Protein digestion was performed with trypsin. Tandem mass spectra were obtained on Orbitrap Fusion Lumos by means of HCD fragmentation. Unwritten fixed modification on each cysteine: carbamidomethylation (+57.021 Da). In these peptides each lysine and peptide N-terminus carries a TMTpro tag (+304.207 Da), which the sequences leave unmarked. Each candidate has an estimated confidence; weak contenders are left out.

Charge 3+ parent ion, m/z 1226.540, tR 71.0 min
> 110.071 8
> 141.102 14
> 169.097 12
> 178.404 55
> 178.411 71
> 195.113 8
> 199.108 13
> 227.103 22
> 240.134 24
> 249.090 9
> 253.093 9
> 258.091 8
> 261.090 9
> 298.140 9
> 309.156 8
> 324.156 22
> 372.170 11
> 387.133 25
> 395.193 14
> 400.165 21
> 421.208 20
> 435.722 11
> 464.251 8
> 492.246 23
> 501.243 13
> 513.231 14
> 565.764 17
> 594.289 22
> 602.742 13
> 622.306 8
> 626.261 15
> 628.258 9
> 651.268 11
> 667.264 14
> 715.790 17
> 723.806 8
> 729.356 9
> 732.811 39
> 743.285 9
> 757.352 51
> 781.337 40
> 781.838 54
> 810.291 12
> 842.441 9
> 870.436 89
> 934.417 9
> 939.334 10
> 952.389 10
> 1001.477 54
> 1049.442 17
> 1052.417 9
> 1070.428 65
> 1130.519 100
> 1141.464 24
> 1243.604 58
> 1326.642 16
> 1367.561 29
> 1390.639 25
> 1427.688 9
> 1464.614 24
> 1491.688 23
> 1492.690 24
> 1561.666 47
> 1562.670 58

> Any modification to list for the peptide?
Yes. Reportable: oxidation on M8.

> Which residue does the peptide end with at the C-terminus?
L/I (leucine or isoleucine).

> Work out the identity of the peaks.
513.231 y4+, 628.258 y5+, 743.285 y6+, 1070.428 y9+, 1141.464 y10+, 1367.561 y12+, 1464.614 y13+, 732.811 y13++, 1561.666 y14+, 781.337 y14++, 594.289 b2+, 757.352 b3+, 870.436 b4+, 1001.477 b5+, 1130.519 b6+, 1243.604 b7+, 1390.639 b8+, 1491.688 b9+, 1052.417 y9-H2O+, 723.806 y13-H2O++, 1326.642 b8-CH4SO+, 1427.688 b9-CH4SO+, 729.356 a3+, 842.441 a4+, 141.102 internal PA-CO, 169.097 internal PA, 195.113 internal PP, 199.108 internal TP, 227.103 internal PE, 240.134 internal PAA, 249.090 internal M[Oxidation]T, 253.093 internal DH, 258.091 internal CP, 261.090 internal ME, 298.140 internal PEA, 324.156 internal PEP, 387.133 internal CPE, 395.193 internal PPEA, 400.165 internal PAAC, 421.208 internal PEPP, 492.246 internal PPPEA, 626.261 internal PAACPE, 110.071 H immonium, 781.838 y14++ 13C, 1492.690 b9+ 13C, 1562.670 y14+ 13C

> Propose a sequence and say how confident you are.
CEYLMELM[Oxidation]TPAACPEPPPEAPTEDDHDEL
Estimated probability: 99%

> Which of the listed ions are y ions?
y4, y5, y6, y9, y10, y12, y13 and y14.

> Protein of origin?
Glucosidase 2 subunit beta (PRKCSH, P14314), residues 500 to 528.